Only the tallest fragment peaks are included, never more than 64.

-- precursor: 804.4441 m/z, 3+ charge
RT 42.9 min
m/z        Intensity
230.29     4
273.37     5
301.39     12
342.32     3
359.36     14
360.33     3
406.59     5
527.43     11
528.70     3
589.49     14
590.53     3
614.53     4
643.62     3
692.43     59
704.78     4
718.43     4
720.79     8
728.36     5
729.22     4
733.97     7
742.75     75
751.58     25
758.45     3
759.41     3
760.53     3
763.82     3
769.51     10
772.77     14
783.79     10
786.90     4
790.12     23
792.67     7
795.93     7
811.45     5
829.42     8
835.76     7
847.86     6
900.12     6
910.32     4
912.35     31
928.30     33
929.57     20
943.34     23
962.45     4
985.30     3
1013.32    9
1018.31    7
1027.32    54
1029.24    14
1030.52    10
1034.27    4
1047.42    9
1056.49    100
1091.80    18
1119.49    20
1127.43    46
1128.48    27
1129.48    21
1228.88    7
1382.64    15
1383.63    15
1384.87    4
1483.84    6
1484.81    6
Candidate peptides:
- (+229.16)-APESQSVTPK(+229.16)PLETEPSR	very high
Formula: C99[13C]8H177N25[15N]2O35
Monoisotopic mass: 2410.3109 Da
Error: -0.2 ppm
Matched intensity: 51%
Protein: Solute carrier family 41 member 3 (SLC41A3, Q96GZ6)
Organism: Homo sapiens
Observed mass: 2410.310 Da
Order not fixed by the main ion series: P2-E3, V7-P9, P11-L12, T14-E15, P16-S17
Annotated peaks: 273.37 [a1] | 301.39 [b1] | 342.32 [y3-NH3] | 359.36 [y3] | 360.33 [y3 iso1] | 527.43 [b3] | 528.70 [y12+++] | 589.49 [y5] | 590.53 [y5 iso1] | 614.53 [b4] | 643.62 [y9++] | 704.78 [y17+++] | 718.43 [y6] | 742.75 [y11++ or b10++] | 811.45 [b6-H2O] | 829.42 [b6] | 835.76 [y13++] | 847.86 [b12++] | 912.35 [b13++] | 928.30 [y8] | 943.34 [y15++] | 1018.31 [b15-H2O++] | 1027.32 [b15++] | 1047.42 [y17-H2O++] | 1056.49 [y17++] | 1119.49 [b17++]

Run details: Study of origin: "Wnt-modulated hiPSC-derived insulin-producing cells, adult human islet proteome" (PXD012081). The analysed material came from Homo sapiens. Conditions of this sample: run type: fraction series; material: hiPSC-derived pancreatic endocrine cells and adult pancreatic islets (mixed in TMT pool); extract: basic pH reversed-phase peptide fraction. Protein cleavage by trypsin. Acquisition details: instrument Orbitrap Fusion, fragmentation CID. Fragments were measured at unit resolution, so match them within 0.5 m/z.